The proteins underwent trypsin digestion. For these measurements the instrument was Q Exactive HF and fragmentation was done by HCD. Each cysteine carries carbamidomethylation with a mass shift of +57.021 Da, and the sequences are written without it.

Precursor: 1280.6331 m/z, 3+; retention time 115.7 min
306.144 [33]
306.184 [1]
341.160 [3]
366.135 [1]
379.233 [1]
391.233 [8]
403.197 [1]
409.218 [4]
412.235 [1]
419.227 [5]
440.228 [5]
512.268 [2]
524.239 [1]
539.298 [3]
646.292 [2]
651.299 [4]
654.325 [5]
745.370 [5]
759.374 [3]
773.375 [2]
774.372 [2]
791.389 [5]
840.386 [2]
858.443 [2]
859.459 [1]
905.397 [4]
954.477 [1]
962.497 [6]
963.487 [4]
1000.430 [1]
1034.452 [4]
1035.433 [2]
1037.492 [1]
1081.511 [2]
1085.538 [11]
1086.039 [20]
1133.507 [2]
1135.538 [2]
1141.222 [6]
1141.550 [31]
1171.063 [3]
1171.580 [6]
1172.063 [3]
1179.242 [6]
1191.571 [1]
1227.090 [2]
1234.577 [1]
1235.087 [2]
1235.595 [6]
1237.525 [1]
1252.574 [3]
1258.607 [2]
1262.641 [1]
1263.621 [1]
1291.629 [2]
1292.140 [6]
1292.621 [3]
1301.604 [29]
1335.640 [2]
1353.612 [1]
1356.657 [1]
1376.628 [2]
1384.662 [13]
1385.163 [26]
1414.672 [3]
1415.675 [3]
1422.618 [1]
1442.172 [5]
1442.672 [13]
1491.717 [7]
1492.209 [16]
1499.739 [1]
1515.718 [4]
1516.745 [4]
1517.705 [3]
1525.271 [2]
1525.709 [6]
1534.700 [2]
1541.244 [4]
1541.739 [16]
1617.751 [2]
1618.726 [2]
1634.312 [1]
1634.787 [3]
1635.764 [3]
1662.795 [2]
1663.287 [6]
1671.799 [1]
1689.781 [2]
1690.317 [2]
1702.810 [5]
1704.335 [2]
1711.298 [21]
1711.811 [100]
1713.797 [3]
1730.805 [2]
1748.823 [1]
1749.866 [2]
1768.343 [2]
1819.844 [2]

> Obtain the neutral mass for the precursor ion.
The expression (m/z − 1.00728) × 3 evaluates to 3838.877 Da.

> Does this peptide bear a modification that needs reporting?
Negative.

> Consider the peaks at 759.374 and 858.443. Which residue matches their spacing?
Peak-to-peak difference 99.069; matches valine (V), residue mass 99.068.

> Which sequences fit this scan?
* AAYIPGWVVDGEIQGNPPRPETTEATQPVLEDFSR: 99%

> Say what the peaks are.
[(306.144, "b3"), (341.160, "internal PGW"), (391.233, "a4"), (409.218, "y3"), (419.227, "b4"), (440.228, "internal PGWV"), (524.239, "y4"), (759.374, "b7"), (858.443, "b8"), (962.497, "y8"), (1085.538, "y19++"), (1086.039, "y19++ iso1"), (1171.063, "y21++"), (1191.571, "y10"), (1235.087, "y22++"), (1235.595, "y22++ iso1"), (1258.607, "b12"), (1262.641, "y11"), (1291.629, "y23++"), (1292.140, "y23++ iso1"), (1384.662, "y25++"), (1385.163, "y25++ iso1"), (1442.172, "y26++"), (1442.672, "y26++ iso1"), (1491.717, "y27++"), (1492.209, "y27++ iso1"), (1499.739, "b14"), (1541.244, "y28++"), (1634.312, "y29++"), (1662.795, "y30++"), (1663.287, "y30++ iso1"), (1702.810, "y31-NH3++"), (1711.298, "y31++"), (1749.866, "b17-H2O"), (1819.844, "y16")]

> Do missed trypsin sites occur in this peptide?
Zero.

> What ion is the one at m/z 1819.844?
The ion y16 gives the peak at m/z 1819.844; it corresponds to the last 16 residues (PETTEATQPVLEDFSR), charge 1+.